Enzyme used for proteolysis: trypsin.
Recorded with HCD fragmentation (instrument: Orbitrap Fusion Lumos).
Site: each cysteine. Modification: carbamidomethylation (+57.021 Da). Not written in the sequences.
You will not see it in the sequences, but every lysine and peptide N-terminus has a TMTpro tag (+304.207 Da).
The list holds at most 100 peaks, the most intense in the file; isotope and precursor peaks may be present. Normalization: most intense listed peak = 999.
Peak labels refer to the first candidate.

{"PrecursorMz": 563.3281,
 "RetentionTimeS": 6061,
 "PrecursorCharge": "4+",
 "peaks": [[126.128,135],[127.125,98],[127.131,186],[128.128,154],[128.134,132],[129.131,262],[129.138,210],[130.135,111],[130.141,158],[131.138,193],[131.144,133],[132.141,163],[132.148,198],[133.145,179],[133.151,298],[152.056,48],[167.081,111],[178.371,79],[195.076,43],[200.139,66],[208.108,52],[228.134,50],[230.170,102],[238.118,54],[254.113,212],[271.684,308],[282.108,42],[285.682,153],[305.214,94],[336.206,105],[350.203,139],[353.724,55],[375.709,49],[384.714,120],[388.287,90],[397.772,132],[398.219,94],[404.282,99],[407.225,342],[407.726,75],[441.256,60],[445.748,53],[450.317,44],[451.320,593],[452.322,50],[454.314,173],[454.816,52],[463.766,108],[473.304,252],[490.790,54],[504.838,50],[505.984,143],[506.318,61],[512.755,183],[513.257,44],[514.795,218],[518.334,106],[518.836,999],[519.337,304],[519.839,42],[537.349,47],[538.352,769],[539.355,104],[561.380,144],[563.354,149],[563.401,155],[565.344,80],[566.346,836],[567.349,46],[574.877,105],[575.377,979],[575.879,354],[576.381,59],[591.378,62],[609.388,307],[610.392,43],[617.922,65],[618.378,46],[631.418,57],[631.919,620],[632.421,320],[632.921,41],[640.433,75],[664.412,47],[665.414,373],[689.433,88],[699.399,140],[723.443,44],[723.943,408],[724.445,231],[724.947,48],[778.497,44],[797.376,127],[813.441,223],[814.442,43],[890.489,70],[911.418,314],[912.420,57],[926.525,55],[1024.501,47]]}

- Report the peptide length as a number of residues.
  12 residues long.

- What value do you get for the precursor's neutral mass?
  M = (m/z − 1.00728) × 4 = 2249.283 Da.

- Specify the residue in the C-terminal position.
  Lysine (K)

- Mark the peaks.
  451.320 y1; 538.352 y2; 609.388 y3; 353.724 y4^2; 397.772 b2^2; 454.314 b3^2; 518.836 b4^2; 575.377 b5^2; 631.919 b6^2; 689.433 b7^2; 591.378 y3-18; 890.489 y6-98; 445.748 y6-98^2; 723.943 b8-98^2; 305.214 cleaved tag; 126.128 reporter; 127.125 reporter; 127.131 reporter; 128.128 reporter; 128.134 reporter; 129.131 reporter; 129.138 reporter; 130.135 reporter; 130.141 reporter; 131.138 reporter; 131.144 reporter; 132.141 reporter; 132.148 reporter; 133.145 reporter; 133.151 reporter; 452.322 y1 isotope; 454.816 b3^2 isotope; 519.337 b4^2 isotope; 519.839 b4^2 2nd isotope; 539.355 y2 isotope; 575.879 b5^2 isotope; 576.381 b5^2 2nd isotope; 610.392 y3 isotope; 632.421 b6^2 isotope; 632.921 b6^2 2nd isotope; 724.445 b8-98^2 isotope; 724.947 b8-98^2 2nd isotope

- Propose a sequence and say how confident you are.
  GKIEILDS[+79.9663]PASK
Posterior probability: 0.99

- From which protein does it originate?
  NOP protein chaperone 1 (Nopchap1, Q9CX66), residues 170 to 181.